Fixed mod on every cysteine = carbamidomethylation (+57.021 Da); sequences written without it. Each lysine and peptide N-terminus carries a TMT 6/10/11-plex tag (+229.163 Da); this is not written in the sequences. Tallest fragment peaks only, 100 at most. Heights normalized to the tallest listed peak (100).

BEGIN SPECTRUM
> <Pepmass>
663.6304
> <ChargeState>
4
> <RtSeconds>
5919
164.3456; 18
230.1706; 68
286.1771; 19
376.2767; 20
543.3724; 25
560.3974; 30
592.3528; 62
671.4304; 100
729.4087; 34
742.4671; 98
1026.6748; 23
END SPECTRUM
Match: VTLQAIGAQEAALTAIAAHTDK (90%)
Modified residues: only the fixed ones; Calculated mass: 2650.5060 Da; Precursor error: -5.1 ppm; Backbone bonds with an ion: 6 of 21; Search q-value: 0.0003; Protein match: MICOS complex subunit MIC60 (immt, Q6PFS4); Position in protein: 243-264; Protein's organism: Danio rerio; Neutral mass: 2650.492 Da; Residues the ladder does not order: V1-L3, I6-A18, T20-D21
Ions assigned: 376.28 = y1+, 592.35 = y3+, 729.41 = y4+, 543.37 = b3+, 671.43 = b4+, 742.47 = b5+, 286.18 = internal ALT, 230.17 = tag ion

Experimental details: The sample originates from Danio rerio. Conditions of this sample: material: testis; time: 21 days exposure. Protein digestion was performed with trypsin. Measurements were performed with Q Exactive as the instrument.